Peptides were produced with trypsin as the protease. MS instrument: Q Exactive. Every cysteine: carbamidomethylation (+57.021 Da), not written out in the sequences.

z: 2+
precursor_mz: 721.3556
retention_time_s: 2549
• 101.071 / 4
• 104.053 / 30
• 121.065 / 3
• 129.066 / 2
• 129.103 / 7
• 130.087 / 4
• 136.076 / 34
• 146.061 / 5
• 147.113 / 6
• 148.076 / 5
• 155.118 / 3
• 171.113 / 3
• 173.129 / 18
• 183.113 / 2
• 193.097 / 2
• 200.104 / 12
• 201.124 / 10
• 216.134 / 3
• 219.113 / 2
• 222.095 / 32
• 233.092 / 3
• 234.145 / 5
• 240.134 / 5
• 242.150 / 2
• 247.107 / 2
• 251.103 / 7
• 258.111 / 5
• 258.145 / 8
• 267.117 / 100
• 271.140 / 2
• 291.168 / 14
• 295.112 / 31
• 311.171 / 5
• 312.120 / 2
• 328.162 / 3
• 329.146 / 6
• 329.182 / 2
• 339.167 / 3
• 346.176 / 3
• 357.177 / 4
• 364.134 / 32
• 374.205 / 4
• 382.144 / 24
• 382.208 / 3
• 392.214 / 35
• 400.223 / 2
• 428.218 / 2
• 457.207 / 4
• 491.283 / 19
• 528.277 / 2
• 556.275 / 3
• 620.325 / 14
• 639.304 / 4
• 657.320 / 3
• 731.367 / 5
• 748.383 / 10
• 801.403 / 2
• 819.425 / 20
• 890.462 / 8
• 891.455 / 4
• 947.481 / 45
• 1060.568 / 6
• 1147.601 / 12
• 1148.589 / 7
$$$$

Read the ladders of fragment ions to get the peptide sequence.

Precursor (2+) at m/z 721.3556: neutral mass 1440.697 Da.

For the y series, read from the C-terminus and start from water plus a proton (19.018):
y1 147.113: +128.095 = K
y2 234.145: +87.032 = S
y3 291.168: +57.023 = G
y4 392.214: +101.046 = T
y5 491.283: +99.069 = V
y6 620.325: +129.042 = E
y7 748.383: +128.058 = Q
y8 819.425: +71.042 = A
y9 890.462: +71.037 = A
y10 947.481: +57.019 = G
y11 1060.568: +113.087 = L/I
y12 1147.601: +87.033 = S
From the last y ion to the intact peptide (MH+): 294.10 = maybe F + M(+15.99), or M + Y; order not shown

The b series goes from the N-terminus, and its starting value is a proton (1.007):
b2 295.112: +294.105 = maybe F + M(+15.99), or M + Y; order not shown
b3 382.144: +87.032 = S

The steps fix [gap 294.105]SLGAAQEVTGSK, where a mass stands for residues that they leave open. L = Leu or Ile.

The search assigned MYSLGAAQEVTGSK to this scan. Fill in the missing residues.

294.105 = MY (calculated 294.104)
Peptide mass: 1440.692 Da (calculated).

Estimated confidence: 0.99
Assigned peaks:
- 101.07: Imm-Q
- 104.05: Imm-M
- 129.07: int(GA)
- 129.10: y1-18
- 130.09: y1-17
- 136.08: Imm-Y
- 147.11: y1
- 171.11: int(LG)
- 173.13: int(SL-28)
- 183.11: int(SL-18)
- 200.10: int(AQ)
- 201.12: int(SL)
- 216.13: y2-18
- 233.09: int(YS-18)
- 234.15: y2
- 240.13: int(SLG-18)
- 242.15: int(LGA)
- 251.10: int(YS)
- 258.11: int(QE)
- 258.15: int(SLG)
- 267.12: a2
- 271.14: int(AAQ)
- 291.17: y3
- 295.11: b2
- 328.16: int(GAAQ)
- 329.15: int(AQE)
- 329.18: int(SLGA)
- 339.17: int(QEV-18)
- 357.18: int(QEV)
- 364.13: b3-18
- 374.21: y4-18
- 382.14: b3
- 392.21: y4
- 428.22: int(AQEV)
- 491.28: y5
- 620.33: y6
- 731.37: y7-17
- 748.38: y7
- 801.40: y8-18
- 819.43: y8
- 890.46: y9
- 947.48: y10
- 1060.57: y11
- 1147.60: y12